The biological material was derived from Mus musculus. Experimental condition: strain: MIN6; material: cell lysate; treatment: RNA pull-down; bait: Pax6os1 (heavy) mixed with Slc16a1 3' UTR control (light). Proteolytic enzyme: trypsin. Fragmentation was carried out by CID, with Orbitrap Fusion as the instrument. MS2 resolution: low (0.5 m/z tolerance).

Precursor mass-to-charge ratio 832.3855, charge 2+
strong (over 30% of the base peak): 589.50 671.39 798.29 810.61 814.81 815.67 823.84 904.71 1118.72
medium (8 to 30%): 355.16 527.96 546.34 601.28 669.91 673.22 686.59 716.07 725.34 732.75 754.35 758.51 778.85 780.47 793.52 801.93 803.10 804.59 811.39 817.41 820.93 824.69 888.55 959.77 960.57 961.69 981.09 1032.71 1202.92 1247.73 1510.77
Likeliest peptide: SQSNESAGSQVGTEFK[Label:13C(6)15N(2)] - 40%
Precursor neutral mass: 1662.756 Da
Fragment annotation:
- precursor-H2O^2+, 823.84
- y5, 589.50
- y11, 1118.72
- y6-NH3, 671.39
- y9, 960.57
- y12, 1247.73
- y14-H2O^2+, 716.07
- b5, 546.34